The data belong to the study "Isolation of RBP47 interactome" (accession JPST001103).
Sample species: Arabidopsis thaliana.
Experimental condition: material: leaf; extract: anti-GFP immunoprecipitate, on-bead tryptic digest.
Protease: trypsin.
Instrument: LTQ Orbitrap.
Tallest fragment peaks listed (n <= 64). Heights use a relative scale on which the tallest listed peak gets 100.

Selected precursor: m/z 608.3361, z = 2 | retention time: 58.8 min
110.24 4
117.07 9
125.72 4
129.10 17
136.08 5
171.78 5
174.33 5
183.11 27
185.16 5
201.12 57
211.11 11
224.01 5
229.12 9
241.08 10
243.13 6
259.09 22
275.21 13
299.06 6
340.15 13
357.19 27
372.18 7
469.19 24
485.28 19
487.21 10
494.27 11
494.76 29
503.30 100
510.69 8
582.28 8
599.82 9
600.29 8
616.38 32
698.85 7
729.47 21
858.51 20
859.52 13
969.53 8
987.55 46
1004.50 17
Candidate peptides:
1. EVEEIIPMKK (high)
Modified residues: none
Intensity explained: 77%
Cleavages seen: 6 of 9
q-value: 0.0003
Explained peaks: y2 (275.21), y4 (503.30), y5 (616.38), y6 (729.47), y7 (858.51), y8 (987.55), y8(2+) (494.27), b2 (229.12), b4 (487.21), b5 (600.29), y1-H2O (129.10), y8-H2O (969.53), y8-H2O(2+) (485.28), b2-H2O (211.11), b3-H2O (340.15), b4-H2O (469.19), b5-H2O (582.28), a2 (201.12), p-NH3(2+) (599.82), int(EE-H2O) (241.08), int(EI) (243.13), int(EE) (259.09), int(PMK) (357.19), int(EEI) (372.18)